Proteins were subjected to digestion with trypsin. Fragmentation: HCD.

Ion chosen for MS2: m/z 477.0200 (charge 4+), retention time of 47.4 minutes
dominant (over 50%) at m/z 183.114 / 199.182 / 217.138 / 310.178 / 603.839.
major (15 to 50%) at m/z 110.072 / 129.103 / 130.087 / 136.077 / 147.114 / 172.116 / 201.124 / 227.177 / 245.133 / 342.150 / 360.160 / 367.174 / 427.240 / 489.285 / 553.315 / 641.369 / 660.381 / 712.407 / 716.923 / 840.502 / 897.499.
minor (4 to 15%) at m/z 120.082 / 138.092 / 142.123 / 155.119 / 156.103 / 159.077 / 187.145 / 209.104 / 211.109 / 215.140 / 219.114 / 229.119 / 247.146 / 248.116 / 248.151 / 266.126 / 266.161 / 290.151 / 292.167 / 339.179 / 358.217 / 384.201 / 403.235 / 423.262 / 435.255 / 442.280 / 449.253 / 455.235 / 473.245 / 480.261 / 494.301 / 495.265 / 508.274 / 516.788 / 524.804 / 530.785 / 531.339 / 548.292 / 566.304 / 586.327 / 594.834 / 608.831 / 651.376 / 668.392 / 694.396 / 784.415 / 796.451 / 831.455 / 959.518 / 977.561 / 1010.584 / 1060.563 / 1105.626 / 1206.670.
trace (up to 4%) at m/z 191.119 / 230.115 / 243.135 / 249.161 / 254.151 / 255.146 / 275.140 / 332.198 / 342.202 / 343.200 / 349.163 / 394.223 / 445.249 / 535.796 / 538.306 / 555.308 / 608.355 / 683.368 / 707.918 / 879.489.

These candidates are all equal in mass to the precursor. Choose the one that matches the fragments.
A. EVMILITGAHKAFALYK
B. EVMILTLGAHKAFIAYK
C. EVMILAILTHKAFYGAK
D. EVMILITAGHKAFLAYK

Final answer: A, EVMILITGAHKAFALYK.

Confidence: highly likely, 90%
Peak assignments: y11++ 603.839; internal-IL-CO 199.182; internal-MI-CO 217.138; y2 310.178; b3-H2O 342.150; y6 712.407; y1-H2O 129.103; y12++ 660.381; y8++ 489.285; a2 201.124; y1 147.114; internal-IL 227.177; y7 840.502; y10++ 553.315; y1-NH3 130.087; internal-MI 245.133; Y immonium 136.077; internal-TGAH 367.174; H immonium 110.072; y13++ 716.923; y5 641.369; b3 360.160; y4 494.301; y2-H2O 292.167; b4-H2O 455.235; y3 423.262; b2 229.119; internal-FALY 495.265; internal-HK 266.161; b2-H2O 211.109; y12-H2O++ 651.376; y8 977.561; b4 473.245; internal-AFA 290.151; internal-MIL 358.217; internal-IT-CO 187.145; internal-AFAL 403.235; internal-IT 215.140; y9++ 524.804; internal-AH 209.104; y11-H2O++ 594.834; internal-AF 219.114; internal-GAH 266.126; internal-TG 159.077; b5 586.327; y10 1105.626; F immonium 120.082; y11 1206.670; internal-FAL 332.198; internal-GAHK 394.223; a4 445.249; internal-ITGA 343.200; y13-H2O++ 707.918; internal-AF-CO 191.119; internal-TGA 230.115